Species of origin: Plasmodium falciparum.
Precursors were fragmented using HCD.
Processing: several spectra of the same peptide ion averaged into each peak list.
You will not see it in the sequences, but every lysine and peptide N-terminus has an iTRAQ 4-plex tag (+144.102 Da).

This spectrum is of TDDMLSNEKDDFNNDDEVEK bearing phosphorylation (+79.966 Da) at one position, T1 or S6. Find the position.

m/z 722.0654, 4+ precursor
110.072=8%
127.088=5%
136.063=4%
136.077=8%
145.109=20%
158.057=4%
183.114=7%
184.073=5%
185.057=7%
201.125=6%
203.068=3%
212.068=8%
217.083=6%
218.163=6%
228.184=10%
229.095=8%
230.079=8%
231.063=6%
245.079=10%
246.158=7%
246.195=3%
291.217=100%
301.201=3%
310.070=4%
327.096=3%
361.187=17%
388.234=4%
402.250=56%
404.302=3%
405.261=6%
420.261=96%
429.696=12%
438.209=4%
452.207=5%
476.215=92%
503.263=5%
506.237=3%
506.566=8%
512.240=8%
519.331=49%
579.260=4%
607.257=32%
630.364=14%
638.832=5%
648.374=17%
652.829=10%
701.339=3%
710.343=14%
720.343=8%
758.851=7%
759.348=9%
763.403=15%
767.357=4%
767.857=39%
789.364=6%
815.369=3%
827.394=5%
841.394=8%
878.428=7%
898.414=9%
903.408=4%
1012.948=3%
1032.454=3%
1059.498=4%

S6 is the site: TDDMLS(ph)NEKDDFNNDDEVEK. b2 at 361.187, b3 at 476.215 and b4 at 607.257 can be explained by S6 but not by T1.

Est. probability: 0.99
Peak identities: tag ion (145.109) | internal DD-CO (203.068) | internal DE-CO (217.083) | a1 (218.163) | internal NN (229.095) | internal ND (230.079) | internal DD (231.063) | internal DE (245.079) | b1 (246.158) | y1 (291.217) | b2 (361.187) | internal KD (388.234) | y2-H2O (402.250) | y2 (420.261) | b3 (476.215) | internal KDD (503.263) | y3 (519.331) | a4 (579.260) | b4 (607.257) | y4-H2O (630.364) | y4 (648.374) | b9-H3PO4 2+ (652.829) | b10-H3PO4 2+ (710.343) | b5 (720.343) | y5 (763.403) | b11-H3PO4 2+ (767.857) | b6-H3PO4 (789.364) | b12-H3PO4 2+ (841.394) | y6 (878.428) | b13-H3PO4 2+ (898.414) | b7-H3PO4 (903.408) | b15-H3PO4 2+ (1012.948) | b8-H3PO4 (1032.454)